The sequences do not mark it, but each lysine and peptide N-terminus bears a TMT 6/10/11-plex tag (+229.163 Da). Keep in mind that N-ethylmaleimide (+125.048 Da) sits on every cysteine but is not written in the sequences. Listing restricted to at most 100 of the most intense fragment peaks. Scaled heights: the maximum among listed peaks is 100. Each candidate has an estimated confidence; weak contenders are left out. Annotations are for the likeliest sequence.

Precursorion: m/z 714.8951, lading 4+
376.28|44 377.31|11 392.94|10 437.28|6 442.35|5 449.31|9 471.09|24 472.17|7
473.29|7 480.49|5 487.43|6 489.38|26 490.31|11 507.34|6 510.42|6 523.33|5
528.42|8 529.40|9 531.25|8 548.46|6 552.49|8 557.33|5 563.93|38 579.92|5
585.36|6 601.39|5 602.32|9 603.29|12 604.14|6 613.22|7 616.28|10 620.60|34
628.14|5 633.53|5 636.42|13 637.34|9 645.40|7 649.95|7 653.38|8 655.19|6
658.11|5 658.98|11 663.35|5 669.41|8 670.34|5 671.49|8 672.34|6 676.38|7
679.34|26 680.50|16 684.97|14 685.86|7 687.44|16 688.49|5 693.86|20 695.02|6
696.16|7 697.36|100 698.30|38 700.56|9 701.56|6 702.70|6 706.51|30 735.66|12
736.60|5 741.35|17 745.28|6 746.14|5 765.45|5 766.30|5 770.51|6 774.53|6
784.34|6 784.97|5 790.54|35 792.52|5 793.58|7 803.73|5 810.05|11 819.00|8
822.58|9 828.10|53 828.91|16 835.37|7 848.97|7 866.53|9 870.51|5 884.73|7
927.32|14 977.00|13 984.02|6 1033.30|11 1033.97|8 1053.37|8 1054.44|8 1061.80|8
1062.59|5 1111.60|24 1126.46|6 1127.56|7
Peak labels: 376.28 y1 +K; 489.38 y2 +L; 636.42 y3 +F; 735.66 y4 +V; 792.52 y5 +G; 1126.46 b8; 563.93 b8 2+; 1033.30 b17 2+; 774.53 y5-H2O; 490.31 y2 M+1; 736.60 y4 M+1
Top candidate: FESFEDAALEENGLAVIGVFLK (fairly confident, 90%)
Elemental formula: C127[13C]8H208N26[15N]2O39 | Calculated mass: 2855.5363 Da | Mass error: +5.3 ppm | Intensity explained: 15% | Bonds covered: 6 of 21 | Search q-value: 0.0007 | Taxon: Mus musculus | Observed mass: 2855.551 Da | Order taken from the database: F1-A8, L9-I17

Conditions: In terms of species, the sample is from Mus musculus. Tissue homogenized with TCEP and iodoacetamide or NEM alkylation, LysC/trypsin digestion, C18 SPE; nanoLC C18 180 min gradient, data-dependent MS/MS on Orbitrap (Fusion/Velos), some experiments with TMT SPS-MS3 quantitation. Digested with trypsin. Note that the data were acquired on LTQ Orbitrap Velos with CID fragmentation. Low-resolution MS/MS; allow 0.5 m/z on fragment masses.